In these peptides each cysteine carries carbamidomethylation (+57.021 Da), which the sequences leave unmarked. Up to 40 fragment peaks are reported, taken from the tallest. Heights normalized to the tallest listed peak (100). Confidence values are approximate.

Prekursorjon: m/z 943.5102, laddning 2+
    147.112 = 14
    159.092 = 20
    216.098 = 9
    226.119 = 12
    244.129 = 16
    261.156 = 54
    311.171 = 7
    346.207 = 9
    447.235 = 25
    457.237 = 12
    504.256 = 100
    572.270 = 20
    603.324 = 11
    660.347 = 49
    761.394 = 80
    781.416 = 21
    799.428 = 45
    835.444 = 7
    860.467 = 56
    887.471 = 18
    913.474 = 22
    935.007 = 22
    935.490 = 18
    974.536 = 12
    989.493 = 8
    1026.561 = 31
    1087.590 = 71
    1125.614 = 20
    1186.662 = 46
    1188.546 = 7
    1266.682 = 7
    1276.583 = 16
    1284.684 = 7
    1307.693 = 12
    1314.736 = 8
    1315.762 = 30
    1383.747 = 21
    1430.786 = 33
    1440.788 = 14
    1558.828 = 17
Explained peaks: y1 +K (147.11), y2 +N (261.16), y3 +W (447.24), y4 +G (504.26), y5 +V (603.32), y6 +G (660.35), y7 +T (761.39), y8 +V (860.47), y10 +NI (1087.59), y11 +V (1186.66), y12 +K (1314.74), b4 (457.24), b5 +D (572.27), b7 +KV (799.43), b8 +N (913.47), b9 +I (1026.56), b10 +V (1125.61), y2-17 (244.13), b3-18 (311.17), b7-18 (781.42), b12-17 (1266.68), p-17^2 (935.01), int. SQ (216.10), imm W (159.09)
Sequence: LSQQDKVNIVTGVGWNK [very high]
Modified residues: none
Calculated mass: 1885.0058 Da
Precursor error: +0.0 ppm
Share of listed intensity explained: 76%
Bond coverage: 13 of 16
From protein: Beta-glucosidase cel3A (SMACR_05638, A0A8S8ZIP8)
Location: 48-64
Species: Sordaria macrospora

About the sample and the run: Derived from Sordaria macrospora. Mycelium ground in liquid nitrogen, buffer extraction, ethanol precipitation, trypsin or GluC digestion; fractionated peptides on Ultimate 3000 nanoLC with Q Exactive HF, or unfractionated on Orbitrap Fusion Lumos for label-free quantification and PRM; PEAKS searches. Sample conditions: strain: R19027 (wild type); genotype: wild type; genome: PRJNA391581; material: mycelium; time: 7 days; medium: BMM liquid medium; method: trypsin digestion, pH 8. Digestion enzyme: trypsin.